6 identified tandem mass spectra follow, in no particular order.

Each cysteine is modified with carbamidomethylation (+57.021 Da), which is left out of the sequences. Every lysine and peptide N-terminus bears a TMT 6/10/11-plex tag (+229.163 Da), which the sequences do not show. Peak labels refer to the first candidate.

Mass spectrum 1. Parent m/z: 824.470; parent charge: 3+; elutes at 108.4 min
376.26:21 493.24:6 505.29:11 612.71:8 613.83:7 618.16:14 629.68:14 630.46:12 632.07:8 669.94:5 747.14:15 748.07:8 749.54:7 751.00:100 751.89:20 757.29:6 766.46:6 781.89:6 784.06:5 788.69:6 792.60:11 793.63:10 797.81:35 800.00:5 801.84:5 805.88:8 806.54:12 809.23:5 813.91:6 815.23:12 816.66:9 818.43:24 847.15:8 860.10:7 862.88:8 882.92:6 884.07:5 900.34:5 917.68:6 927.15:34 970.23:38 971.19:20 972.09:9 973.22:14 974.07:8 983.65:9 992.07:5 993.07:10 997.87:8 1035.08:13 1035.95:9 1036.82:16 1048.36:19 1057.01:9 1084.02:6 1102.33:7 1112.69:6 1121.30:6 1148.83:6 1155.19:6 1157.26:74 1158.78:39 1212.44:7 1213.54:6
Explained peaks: 376.26 -> y1, 505.29 -> y2, 618.16 -> y3, 747.14 -> y4, 973.22 -> y6, 1102.33 -> y7, 629.68 -> y8++, 751.00 -> y10++, 993.07 -> y14++, 1057.01 -> y15++, 970.23 -> b6, 1212.44 -> b8, 805.88 -> b11++, 862.88 -> b12++, 927.15 -> b13++, 983.65 -> b14++, 748.07 -> y4 iso1, 971.19 -> b6 iso1, 974.07 -> y6 iso1, 1213.54 -> b8 iso1
Match: QQQQLDLERELLELEK with an M+1 precursor
ID confidence: firm
Could also be: none found
Explained intensity: 42%
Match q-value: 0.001

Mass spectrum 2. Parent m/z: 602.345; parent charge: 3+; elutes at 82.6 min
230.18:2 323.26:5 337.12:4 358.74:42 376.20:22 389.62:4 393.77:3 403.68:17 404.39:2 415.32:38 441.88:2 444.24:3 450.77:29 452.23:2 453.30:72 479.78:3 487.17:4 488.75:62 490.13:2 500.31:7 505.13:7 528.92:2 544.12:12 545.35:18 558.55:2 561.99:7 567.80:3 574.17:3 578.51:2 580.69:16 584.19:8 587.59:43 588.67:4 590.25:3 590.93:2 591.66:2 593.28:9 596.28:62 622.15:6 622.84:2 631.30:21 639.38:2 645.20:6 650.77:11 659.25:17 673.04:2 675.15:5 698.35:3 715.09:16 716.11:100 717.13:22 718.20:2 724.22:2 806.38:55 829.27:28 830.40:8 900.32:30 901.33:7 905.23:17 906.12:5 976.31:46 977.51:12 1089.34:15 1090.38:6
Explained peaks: 376.20 -> y1, 505.13 -> y2, 561.99 -> y3, 645.20 -> y4, 716.11 -> y5, 358.74 -> y5++, 829.27 -> y6, 415.32 -> y6++, 900.32 -> y7, 450.77 -> y7++, 500.31 -> y8++, 659.25 -> b4, 806.38 -> b5, 403.68 -> b5++, 905.23 -> b6, 453.30 -> b6++, 976.31 -> b7, 488.75 -> b7++, 1089.34 -> b8, 580.69 -> b9++, 650.77 -> b11++, 715.09 -> b12++, 487.17 -> y2-H2O, 544.12 -> y3-H2O, 698.35 -> y5-H2O, 444.24 -> b6-H2O++, 545.35 -> b8++ or b3, 631.30 -> y10++ or a4, 596.28 -> parent-H2O+++, 717.13 -> y5 iso1, 830.40 -> y6 iso1, 901.33 -> y7 iso1, 906.12 -> b6 iso1, 1090.38 -> b8 iso1
Match: TVDNFVALAT[Dehydrated]GEK
ID confidence: good
Could also be: none found
Explained intensity: 85%
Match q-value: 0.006

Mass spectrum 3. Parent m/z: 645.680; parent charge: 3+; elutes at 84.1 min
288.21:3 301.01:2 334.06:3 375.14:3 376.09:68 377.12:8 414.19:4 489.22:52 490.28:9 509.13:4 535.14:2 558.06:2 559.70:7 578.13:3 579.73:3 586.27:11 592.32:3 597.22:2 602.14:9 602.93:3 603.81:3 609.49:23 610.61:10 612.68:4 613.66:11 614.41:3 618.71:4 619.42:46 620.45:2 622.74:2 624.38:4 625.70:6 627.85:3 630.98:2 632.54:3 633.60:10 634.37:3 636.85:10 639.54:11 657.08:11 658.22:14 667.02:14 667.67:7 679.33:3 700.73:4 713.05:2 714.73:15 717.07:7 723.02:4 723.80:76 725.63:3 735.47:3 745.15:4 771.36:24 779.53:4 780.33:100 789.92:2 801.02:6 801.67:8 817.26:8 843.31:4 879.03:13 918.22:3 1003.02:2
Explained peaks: 376.09 -> y1, 489.22 -> y2, 602.14 -> y3, 509.13 -> y7++, 559.70 -> y8++, 558.06 -> b3, 657.08 -> b4, 817.26 -> b5, 918.22 -> b6, 609.49 -> b9++, 667.02 -> b10++, 723.80 -> b11++, 780.33 -> b12++, 658.22 -> b10-H2O++, 714.73 -> b11-H2O++, 771.36 -> b12-H2O++, 301.01 -> a1, 377.12 -> y1 iso1, 490.28 -> y2 iso1
Match: VNDVCTN[Deamidated]GQDLIK
ID confidence: good
Could also be: none found
Explained intensity: 64%

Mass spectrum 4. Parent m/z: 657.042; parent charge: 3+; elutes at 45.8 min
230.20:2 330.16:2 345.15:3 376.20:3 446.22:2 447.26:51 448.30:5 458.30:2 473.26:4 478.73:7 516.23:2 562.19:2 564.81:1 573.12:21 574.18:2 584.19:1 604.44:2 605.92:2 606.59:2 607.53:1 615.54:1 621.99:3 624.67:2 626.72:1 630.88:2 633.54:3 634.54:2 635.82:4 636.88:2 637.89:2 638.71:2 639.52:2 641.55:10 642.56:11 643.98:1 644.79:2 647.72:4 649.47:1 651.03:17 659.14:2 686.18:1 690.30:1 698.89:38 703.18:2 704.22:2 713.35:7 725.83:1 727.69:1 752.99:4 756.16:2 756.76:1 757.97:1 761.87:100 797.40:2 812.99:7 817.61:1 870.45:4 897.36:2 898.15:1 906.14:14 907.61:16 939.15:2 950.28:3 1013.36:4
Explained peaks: 376.20 -> y1, 447.26 -> y2, 562.19 -> y3, 330.16 -> y4++, 642.56 -> y10++, 698.89 -> y11++, 812.99 -> y13++, 345.15 -> b1, 573.12 -> b3, 478.73 -> b6++, 761.87 -> b12++, 797.40 -> b13++, 752.99 -> b12-H2O++, 651.03 -> parent-H2O+++, 448.30 -> y2 iso1, 574.18 -> b3 iso1
Match: DLDINRPGTVPN[Deamidated]AK
ID confidence: firm
Could also be: none found
Explained intensity: 67%
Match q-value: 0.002

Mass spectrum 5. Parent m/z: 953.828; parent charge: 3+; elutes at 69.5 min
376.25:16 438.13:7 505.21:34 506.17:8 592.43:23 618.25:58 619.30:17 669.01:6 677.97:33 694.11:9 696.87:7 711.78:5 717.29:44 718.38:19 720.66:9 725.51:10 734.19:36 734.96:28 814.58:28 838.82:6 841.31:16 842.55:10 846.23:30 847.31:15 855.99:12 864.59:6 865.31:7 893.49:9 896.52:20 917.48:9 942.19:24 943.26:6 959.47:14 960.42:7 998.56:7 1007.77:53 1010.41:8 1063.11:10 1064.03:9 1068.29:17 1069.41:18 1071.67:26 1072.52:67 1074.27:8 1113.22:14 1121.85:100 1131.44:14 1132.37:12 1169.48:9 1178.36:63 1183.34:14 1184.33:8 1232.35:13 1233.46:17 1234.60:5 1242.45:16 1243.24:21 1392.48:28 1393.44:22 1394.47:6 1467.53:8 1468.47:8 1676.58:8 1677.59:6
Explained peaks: 376.25 -> y1, 505.21 -> y2, 618.25 -> y3, 717.29 -> y4, 846.23 -> y5, 959.47 -> y6, 1131.44 -> y8, 1232.35 -> y9, 1392.48 -> y10, 696.87 -> y10++, 1676.58 -> y13, 838.82 -> y13++, 896.52 -> y14++, 1010.41 -> y16++, 438.13 -> b2, 694.11 -> b4, 841.31 -> b5, 1068.29 -> b7, 1183.34 -> b8, 592.43 -> b8++, 677.97 -> b10++, 1467.53 -> b11, 734.19 -> b11++, 814.58 -> b12++, 865.31 -> b13++, 893.49 -> b14++, 1007.77 -> b16++, 1071.67 -> b17++, 1121.85 -> b18++, 1178.36 -> b19++, 1242.45 -> b20++, 855.99 -> b13-H2O++, 998.56 -> b16-H2O++, 1063.11 -> b17-H2O++, 1233.46 -> b20-H2O++, 506.17 -> y2 iso1, 619.30 -> y3 iso1, 718.38 -> y4 iso1, 847.31 -> y5 iso1, 960.42 -> y6 iso1, 1132.37 -> y8 iso1, 1184.33 -> b8 iso1, 1393.44 -> y10 iso1, 1468.47 -> b11 iso1, 1677.59 -> y13 iso1
Match: AHQQFINN[Deamidated]GNICTGDLEVIEK
ID confidence: good
Could also be: AHQQFIN[Deamidated]NGNICTGDLEVIEK (speculative)
The site of the modification is ambiguous.
Explained intensity: 78%
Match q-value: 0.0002

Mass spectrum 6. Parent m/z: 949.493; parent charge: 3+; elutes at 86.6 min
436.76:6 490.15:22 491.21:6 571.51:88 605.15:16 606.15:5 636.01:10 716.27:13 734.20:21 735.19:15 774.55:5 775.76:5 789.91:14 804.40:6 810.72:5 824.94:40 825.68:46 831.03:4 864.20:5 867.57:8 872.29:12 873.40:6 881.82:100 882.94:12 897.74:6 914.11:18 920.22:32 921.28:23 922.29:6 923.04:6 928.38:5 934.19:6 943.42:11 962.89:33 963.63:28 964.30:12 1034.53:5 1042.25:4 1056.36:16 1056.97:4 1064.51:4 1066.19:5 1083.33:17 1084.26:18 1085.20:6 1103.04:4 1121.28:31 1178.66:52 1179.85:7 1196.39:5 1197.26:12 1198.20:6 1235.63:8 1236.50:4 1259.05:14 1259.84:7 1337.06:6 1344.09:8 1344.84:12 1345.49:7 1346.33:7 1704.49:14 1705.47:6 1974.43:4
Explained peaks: 490.15 -> y2, 605.15 -> y3, 734.20 -> y4, 920.22 -> y5, 1083.33 -> y6, 1196.39 -> y7, 1259.05 -> y16++, 436.76 -> b3++, 571.51 -> b6++, 636.01 -> b7++, 789.91 -> b9++, 824.94 -> b10++, 881.82 -> b11++, 962.89 -> b12++, 1056.36 -> b13++, 716.27 -> b8++ or y4-H2O, 872.29 -> b11-H2O++ or b3, 491.21 -> y2 iso1, 606.15 -> y3 iso1, 921.28 -> y5 iso1
Match: VWKPGDECFALYWEDNK with an M+2 precursor
ID confidence: firm
Could also be: none found
Explained intensity: 52%
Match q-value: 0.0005

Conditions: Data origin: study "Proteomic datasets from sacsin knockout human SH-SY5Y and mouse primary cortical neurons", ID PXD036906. The sample was sourced from Mus musculus. The proteins had been digested by trypsin. Fragmented using CID. Fragment tolerance: 0.5 m/z.